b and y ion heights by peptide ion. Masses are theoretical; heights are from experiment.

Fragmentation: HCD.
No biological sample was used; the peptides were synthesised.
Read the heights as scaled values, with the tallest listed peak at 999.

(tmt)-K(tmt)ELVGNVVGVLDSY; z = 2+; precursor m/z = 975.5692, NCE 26
182.0812 | 20 <y1>; 269.1132 | 70 <y2>; 384.1401 | 40 <y3>; 497.2242 | 70 <y4>; 587.4281 | 30 <b1>; 596.2926 | 20 <y5>; 599.8817 | 280 <b7++>; 649.4158 | 470 <b8++>; 653.3141 | 80 <y6>; 677.9266 | 549 <b9++>;
716.4707 | 40 <b2>; 727.4608 | 999 <b10++>; 752.3825 | 70 <y7>; 784.0028 | 470 <b11++>; 829.5547 | 40 <b3>; 841.5163 | 789 <b12++>; 851.4509 | 10 <y8>; 885.0323 | 250 <b13++>; 928.6232 | 90 <b4>; 985.6447 | 20 <b5>;
1099.6876 | 40 <b6>; 1198.7560 | 80 <b7>; 1297.8243 | 100 <b8>; 1354.8458 | 20 <b9>; 1453.9143 | 30 <b10>

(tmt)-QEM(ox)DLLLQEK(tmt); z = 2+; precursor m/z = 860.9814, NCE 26
358.2288 | 579 <b1>; 376.2757 | 999 <y1>; 487.2714 | 509 <b2>; 505.3183 | 500 <y2>; 544.3317 | 130 <y7++>; 633.3769 | 679 <y3>; 746.4610 | 579 <y4>; 749.3337 | 589 <b4>; 859.5450 | 350 <y5>; 862.4178 | 300 <b5>;
972.6291 | 909 <y6>; 975.5018 | 320 <b6>; 1087.6560 | 150 <y7>; 1088.5859 | 250 <b7>; 1216.6445 | 200 <b8>; 1345.6871 | 440 <b9>

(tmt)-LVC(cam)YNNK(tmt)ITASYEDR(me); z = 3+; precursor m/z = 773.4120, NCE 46
189.1346 | 999 <y1>; 304.1616 | 330 <y2>; 343.2543 | 689 <b1>; 433.2041 | 30 <y3>; 442.3227 | 320 <b2>; 596.2675 | 30 <y4>; 602.3533 | 190 <b3>; 675.8839 | 50 <b7++>; 683.2995 | 50 <y5>; 732.4259 | 20 <b8++>;
754.3366 | 60 <y6>; 765.4167 | 50 <b4>; 855.3843 | 70 <y7>; 879.4596 | 50 <b5>; 968.4683 | 40 <y8>; 993.5025 | 50 <b6>

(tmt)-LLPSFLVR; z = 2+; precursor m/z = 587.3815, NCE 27
175.1190 | 999 <y1>; 274.1874 | 40 <y2>; 343.2543 | 769 <b1>; 387.2714 | 20 <y3>; 456.3383 | 689 <b2>; 534.3398 | 20 <y4>; 640.4232 | 40 <b4>; 718.4246 | 380 <y6>; 787.4915 | 180 <b5>; 831.5087 | 220 <y7>;
900.5756 | 210 <b6>; 999.6440 | 200 <b7>

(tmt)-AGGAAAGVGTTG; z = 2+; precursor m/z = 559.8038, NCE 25
177.0870 | 493 <y2>; 278.1347 | 108 <y3>; 301.2073 | 12 <b1>; 335.1561 | 120 <y4>; 434.2245 | 60 <y5>; 486.2874 | 72 <b4>; 557.3245 | 289 <b5>; 562.2831 | 48 <y7>; 628.3616 | 385 <b6>; 685.3831 | 999 <b7>;
784.4515 | 975 <b8>; 841.4730 | 457 <b9>; 942.5206 | 265 <b10>

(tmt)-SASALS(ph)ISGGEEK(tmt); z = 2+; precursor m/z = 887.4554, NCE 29
317.2022 | 210 <b1>; 376.2757 | 999 <y1>; 388.2393 | 210 <b2>; 475.2714 | 170 <b3>; 505.3183 | 190 <y2>; 546.3085 | 260 <b4>; 659.3926 | 180 <b5>; 691.3824 | 60 <y4>; 748.4039 | 130 <y5>; 835.4359 | 330 <y6>;
948.5200 | 170 <y7>

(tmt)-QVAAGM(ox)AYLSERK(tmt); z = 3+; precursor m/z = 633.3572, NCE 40
266.6920 | 300 <y2++>; 331.2133 | 120 <y3++>; 358.2288 | 999 <b1>; 374.7294 | 50 <y4++>; 376.2757 | 509 <y1>; 431.2714 | 70 <y5++>; 457.2972 | 509 <b2>; 512.8030 | 130 <y6++>; 528.3343 | 509 <b3>; 532.3768 | 100 <y2>;
548.3217 | 320 <y7++>; 599.3714 | 280 <b4>; 650.3500 | 10 <y9++>; 656.3929 | 609 <b5>; 661.4194 | 40 <y3>; 721.3871 | 50 <y11++>; 748.4515 | 120 <y4>; 761.8979 | 10 <b12++>; 770.9214 | 50 <y12++>; 861.5355 | 120 <y5>;
874.4654 | 120 <b7>; 1024.5989 | 110 <y6>; 1037.5287 | 30 <b8>; 1095.6360 | 110 <y7>; 1150.6128 | 50 <b9>; 1370.7300 | 20 <y10>; 1441.7671 | 20 <y11>